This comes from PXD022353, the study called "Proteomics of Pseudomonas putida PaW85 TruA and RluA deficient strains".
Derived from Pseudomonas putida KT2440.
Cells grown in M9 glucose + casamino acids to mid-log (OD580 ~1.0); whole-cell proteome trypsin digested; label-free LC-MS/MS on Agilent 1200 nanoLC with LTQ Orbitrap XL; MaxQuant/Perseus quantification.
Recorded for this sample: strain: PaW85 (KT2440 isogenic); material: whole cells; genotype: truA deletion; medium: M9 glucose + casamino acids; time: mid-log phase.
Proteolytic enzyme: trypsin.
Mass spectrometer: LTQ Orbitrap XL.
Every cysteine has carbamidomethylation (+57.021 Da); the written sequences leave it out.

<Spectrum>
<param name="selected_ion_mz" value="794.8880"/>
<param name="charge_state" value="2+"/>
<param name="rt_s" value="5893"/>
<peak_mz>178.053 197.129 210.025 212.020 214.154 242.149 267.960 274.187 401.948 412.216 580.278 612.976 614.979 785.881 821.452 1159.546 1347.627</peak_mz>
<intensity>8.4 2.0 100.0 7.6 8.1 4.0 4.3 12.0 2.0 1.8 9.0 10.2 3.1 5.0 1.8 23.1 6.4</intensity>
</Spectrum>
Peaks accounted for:
274.187,y2 +VR
1159.546,y11
580.278,y11²⁺
1347.627,y13 +ST
242.149,b2 +QL
412.216,b4-H2O
214.154,a2
785.881,p-H2O²⁺
Putative peptide: QLSTPGGFSNNPDVR, probability 60%